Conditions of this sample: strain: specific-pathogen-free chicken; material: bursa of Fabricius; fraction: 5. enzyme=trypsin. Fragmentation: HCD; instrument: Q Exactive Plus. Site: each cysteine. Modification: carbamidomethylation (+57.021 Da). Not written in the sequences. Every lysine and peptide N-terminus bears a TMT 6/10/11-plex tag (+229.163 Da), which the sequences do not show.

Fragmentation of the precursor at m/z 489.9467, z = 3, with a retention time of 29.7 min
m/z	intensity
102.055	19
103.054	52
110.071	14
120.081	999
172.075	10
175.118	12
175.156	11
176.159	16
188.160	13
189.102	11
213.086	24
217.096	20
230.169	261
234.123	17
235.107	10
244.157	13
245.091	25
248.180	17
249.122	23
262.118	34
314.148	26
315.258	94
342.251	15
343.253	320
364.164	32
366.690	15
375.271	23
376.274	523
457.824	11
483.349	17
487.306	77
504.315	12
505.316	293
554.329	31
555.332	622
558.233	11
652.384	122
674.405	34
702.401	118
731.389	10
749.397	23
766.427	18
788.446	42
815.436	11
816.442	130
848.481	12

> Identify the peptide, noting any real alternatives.
LPDFNFEK (prob. 0.99)

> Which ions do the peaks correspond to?
immonium E 102.055 | immonium F 120.081 | int. PD 213.086 | tag ion 230.169 | int. FN-CO 234.123 | y2-H2O++ 244.157 | int. FN 262.118 | a1 315.258 | b1 343.253 | y1 376.274 | y2-H2O 487.306 | y2 505.316 | b3 555.332 | y3 652.384 | a4 674.405 | b4 702.401 | y4-NH3 749.397 | y4 766.427 | a5 788.446 | b5 816.442

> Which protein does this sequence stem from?
Endoplasmic reticulum junction formation protein lunapark (LNPK, A0A8V0ZQ31), residues 337 to 344.

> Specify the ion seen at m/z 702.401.
The identity of the m/z 702.401 peak is b4: the first 4 residues (LPDF), charge 1+.

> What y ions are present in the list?
y1, y2, y3 and y4.